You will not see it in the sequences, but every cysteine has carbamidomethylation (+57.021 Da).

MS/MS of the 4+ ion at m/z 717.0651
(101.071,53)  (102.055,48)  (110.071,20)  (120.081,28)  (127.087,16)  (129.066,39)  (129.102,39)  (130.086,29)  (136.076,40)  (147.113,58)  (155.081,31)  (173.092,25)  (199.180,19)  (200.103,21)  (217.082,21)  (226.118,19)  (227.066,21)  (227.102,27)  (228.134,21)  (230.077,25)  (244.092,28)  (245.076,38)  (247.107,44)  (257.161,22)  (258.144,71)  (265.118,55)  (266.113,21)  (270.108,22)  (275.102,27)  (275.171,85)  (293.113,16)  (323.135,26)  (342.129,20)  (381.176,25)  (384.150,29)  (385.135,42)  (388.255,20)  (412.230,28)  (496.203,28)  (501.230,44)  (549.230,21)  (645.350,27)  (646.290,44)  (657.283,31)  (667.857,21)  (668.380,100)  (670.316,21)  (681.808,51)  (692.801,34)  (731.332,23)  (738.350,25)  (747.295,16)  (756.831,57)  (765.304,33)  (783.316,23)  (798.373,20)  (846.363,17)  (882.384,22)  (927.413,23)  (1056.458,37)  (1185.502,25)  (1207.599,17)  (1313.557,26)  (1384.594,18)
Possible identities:
1. EGPGPEDTVQDNLGAAGAEEEQEEHQK picked at isotope +1 (prob. 80%)
2. EGPGPEDTVQDN(deam)LGAAGAEEEQEEHQK (prob. 5%)
Source protein: Lymphocyte-specific protein 1 (LSP1, P33241) | Species: Homo sapiens
Peak labels (top candidate): 275.171 = y2, 258.144 = y2-NH3, 147.113 = y1, 756.831 = y14²⁺, 101.071 = imm Q, 102.055 = a1, 129.102 = y1-H2O, 1056.458 = y8, 692.801 = y12²⁺, 765.304 = b8-H2O, 657.283 = y11²⁺, 130.086 = y1-NH3, 412.230 = y3, 496.203 = int PGPED, 1313.557 = y11, 323.135 = b4-H2O, 1185.502 = y9, 381.176 = int PGPE, 927.413 = y7, 783.316 = b8, 257.161 = y2-H2O, 882.384 = b9, 549.230 = b6-H2O, 670.316 = y5, 200.103 = int GAA, 266.113 = b3-H2O, 798.373 = y6, 110.071 = imm H, 342.129 = int PED, 1384.594 = y12

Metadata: The sample was prepared from Homo sapiens. The study maps site-specific nuclear protein phosphorylation in resting T lymphocytes and in T lymphocytes stimulated with IL-2 for five minutes. SILAC labelling mixes both states in every run, and phosphopeptides were enriched with TiO2. The experiment was done in three biological replicates, each fractionated into several runs. The sample: material: T lymphocyte nuclei; extract: TiO2 phosphopeptide enrichment; silac mix: resting vs IL-2 stimulated 5 min. The proteins were cleaved with trypsin. Fragmented using HCD.